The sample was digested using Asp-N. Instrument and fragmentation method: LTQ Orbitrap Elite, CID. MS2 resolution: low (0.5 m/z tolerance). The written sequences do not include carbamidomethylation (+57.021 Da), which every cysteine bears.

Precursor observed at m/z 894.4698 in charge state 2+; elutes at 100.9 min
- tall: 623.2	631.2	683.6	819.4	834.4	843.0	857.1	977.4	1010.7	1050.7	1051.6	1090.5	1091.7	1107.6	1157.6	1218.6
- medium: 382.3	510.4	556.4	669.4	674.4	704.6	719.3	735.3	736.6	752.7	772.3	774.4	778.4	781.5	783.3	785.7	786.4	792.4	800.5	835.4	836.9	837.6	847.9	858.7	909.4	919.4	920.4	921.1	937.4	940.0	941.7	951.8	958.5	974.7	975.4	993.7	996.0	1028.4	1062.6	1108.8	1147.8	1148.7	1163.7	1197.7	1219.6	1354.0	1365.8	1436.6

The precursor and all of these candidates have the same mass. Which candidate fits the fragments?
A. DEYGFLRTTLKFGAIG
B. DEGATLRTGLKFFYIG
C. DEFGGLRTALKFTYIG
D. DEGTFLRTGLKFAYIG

Pick D, DEGTFLRTGLKFAYIG. Matched b and y ions per candidate: 5 for A, 7 for B, 6 for C and 13 for D.

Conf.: near certain, 99%
Matched peaks:
b12²⁺: 683.6
b7: 819.4
b15²⁺: 857.1
b8: 920.4
b9: 977.4
b10: 1090.5
b10 13C: 1091.7
b11: 1218.6
b11 13C: 1219.6
b12: 1365.8
b13: 1436.6